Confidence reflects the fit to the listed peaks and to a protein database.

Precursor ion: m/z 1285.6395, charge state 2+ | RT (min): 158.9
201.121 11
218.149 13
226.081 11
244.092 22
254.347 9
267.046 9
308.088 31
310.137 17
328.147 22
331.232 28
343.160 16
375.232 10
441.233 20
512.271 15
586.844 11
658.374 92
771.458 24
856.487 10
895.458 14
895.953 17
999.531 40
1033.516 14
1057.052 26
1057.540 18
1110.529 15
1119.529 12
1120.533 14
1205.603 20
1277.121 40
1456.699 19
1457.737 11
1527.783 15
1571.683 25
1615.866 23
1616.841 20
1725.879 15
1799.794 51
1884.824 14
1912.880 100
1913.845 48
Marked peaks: 218.149 -> y2, 331.232 -> y3, 658.374 -> y6, 771.458 -> y7, 1527.783 -> y14, 999.531 -> y18²⁺, 244.092 -> b2, 343.160 -> b3, 1571.683 -> b14, 1799.794 -> b16, 1912.880 -> b17, 201.121 -> y2-NH3, 226.081 -> b2-H2O, 1277.121 -> prec-NH3²⁺, 310.137 -> internal PTE-H2O, 328.147 -> internal PTE, 441.233 -> internal ELPT, 512.271 -> internal PTELA
Peptide candidates: {"NEVDDTQIQAARDDVELPTELAK": "strong"}
Modified residues: none | Share of listed intensity explained: 60% | Bond coverage: 9 of 22 | Protein match: Complexin-3b (cplx3b, D2K290) | Taxon: Danio rerio

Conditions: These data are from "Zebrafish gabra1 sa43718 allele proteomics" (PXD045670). The analysed material came from Danio rerio. Conditions of this sample: material: whole brain homogenate. The peptides result from digestion with trypsin. Tandem mass spectra were obtained on Q Exactive.